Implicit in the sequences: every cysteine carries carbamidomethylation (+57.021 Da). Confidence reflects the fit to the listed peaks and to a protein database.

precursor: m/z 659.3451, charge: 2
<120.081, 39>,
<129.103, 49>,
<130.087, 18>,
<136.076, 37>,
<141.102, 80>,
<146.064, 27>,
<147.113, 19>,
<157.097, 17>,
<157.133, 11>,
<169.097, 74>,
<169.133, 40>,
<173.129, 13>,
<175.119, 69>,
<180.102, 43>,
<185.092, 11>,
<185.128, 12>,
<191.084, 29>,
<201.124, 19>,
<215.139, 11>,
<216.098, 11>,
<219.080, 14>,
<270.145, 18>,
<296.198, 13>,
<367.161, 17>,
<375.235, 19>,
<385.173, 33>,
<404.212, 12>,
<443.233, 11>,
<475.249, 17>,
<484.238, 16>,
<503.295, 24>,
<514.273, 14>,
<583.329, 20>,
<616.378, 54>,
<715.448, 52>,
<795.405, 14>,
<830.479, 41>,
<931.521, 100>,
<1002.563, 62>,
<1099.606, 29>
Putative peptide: MSPATDVLQTVR
Assignment confidence: secure
Mods: none
Theoretical neutral mass: 1316.6758 Da
Precursor mass error: -0.1 ppm
Intensity explained: 64%
Backbone bonds with an ion: 9 of 11
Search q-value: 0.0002
From protein: Aminopeptidase N (pepN, B4EVC1)
Protein's organism: Proteus mirabilis
Observed mass: 1316.676 Da
Peptide ends: one end was not made by the enzyme
Annotation:
- PA-CO internal, 141.102
- SP-CO internal, 157.097
- PA internal, 169.097
- TV-CO internal, 173.129
- y1, 175.119
- SP internal, 185.092
- a2, 191.084
- TV internal, 201.124
- b2, 219.080
- PAT internal, 270.145
- y3, 375.235
- PATD internal, 385.173
- PATDV internal, 484.238
- y4, 503.295
- y5, 616.378
- y6, 715.448
- y7, 830.479
- y8, 931.521
- y9, 1002.563
- y10, 1099.606

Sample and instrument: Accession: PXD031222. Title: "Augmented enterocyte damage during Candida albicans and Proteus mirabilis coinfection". The study's record names Candida albicans and Proteus mirabilis HI4320. Sample details: strain: HI4320; medium: KBM cell culture medium; treatment: none (unconditioned medium); time: 5 h. Digestion of the proteins employed trypsin. Spectra from Q Exactive HF.